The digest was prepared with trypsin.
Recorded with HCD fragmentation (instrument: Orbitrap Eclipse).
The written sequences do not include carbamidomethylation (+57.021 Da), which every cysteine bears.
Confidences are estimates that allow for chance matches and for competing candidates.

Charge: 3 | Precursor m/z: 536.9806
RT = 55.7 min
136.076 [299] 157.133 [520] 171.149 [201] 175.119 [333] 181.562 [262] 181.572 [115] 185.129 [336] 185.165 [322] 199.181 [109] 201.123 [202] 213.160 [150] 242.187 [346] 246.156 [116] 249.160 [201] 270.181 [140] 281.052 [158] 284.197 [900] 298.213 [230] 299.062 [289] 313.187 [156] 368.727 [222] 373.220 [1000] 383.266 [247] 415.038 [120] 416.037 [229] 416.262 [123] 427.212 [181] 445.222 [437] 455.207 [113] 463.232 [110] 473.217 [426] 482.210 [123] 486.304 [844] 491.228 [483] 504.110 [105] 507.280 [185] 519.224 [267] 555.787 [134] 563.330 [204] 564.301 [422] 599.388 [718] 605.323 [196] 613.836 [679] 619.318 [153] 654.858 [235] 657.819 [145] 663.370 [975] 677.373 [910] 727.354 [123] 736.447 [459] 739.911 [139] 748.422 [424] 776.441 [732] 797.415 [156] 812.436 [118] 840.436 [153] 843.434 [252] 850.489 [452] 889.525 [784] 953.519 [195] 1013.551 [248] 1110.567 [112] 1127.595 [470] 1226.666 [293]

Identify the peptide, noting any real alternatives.
IK(ac)VVNYNHLLPTR (confidence 0.99)

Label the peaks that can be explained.
- Y immonium, 136.076
- y1, 175.119
- K(ac)V-CO internal, 242.187
- K(ac)V internal, 270.181
- b2, 284.197
- VVN internal, 313.187
- y6^2, 368.727
- y3, 373.220
- b3, 383.266
- y4, 486.304
- VNYN internal, 491.228
- y8^2, 507.280
- y9-NH3^2, 555.787
- y9^2, 564.301
- y5, 599.388
- y10-NH3^2, 605.323
- y10^2, 613.836
- y11-NH3^2, 654.858
- y11^2, 663.370
- y6, 736.447
- y12-NH3^2, 739.911
- y12^2, 748.422
- y7, 850.489
- y8, 1013.551
- y9-NH3, 1110.567
- y9, 1127.595
- y10, 1226.666

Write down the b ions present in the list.
b2 and b3.

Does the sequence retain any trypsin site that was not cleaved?
None present.